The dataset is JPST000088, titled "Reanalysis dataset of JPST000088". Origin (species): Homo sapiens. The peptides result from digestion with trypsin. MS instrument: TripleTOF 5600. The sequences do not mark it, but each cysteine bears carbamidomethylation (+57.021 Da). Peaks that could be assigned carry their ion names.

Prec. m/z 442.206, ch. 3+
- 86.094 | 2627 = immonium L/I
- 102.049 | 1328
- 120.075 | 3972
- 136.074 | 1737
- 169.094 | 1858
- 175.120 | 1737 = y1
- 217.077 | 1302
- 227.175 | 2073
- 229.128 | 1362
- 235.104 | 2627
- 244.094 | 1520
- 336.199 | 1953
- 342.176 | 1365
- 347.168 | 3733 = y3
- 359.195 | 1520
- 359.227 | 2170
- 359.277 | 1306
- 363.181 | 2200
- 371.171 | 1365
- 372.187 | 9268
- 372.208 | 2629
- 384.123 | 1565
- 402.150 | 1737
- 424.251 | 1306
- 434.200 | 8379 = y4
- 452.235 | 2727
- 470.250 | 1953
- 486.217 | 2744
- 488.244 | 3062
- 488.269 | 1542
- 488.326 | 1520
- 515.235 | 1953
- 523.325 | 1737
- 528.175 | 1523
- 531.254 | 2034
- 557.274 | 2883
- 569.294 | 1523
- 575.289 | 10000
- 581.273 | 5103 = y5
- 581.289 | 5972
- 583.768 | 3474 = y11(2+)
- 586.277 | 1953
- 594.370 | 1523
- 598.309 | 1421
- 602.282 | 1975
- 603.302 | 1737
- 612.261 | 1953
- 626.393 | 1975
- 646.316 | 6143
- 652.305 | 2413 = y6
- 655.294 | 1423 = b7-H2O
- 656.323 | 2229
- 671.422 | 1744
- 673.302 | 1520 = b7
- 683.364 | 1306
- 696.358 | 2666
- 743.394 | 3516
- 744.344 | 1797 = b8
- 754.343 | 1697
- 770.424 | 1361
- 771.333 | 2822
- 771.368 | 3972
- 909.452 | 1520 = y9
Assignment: SAPCGSLAFSGDR (firm)
PTMs: only the fixed ones | Intensity explained: 21% | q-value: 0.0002 | Protein: Microtubule-associated protein 1A (MAP1A, P78559) | Position in protein: 2188-2200 | Protein's organism: Homo sapiens | Observed mass: 1323.596 Da | Order not shown by the fragments: S1-A2, P3-C4, G5-L7, G11-D12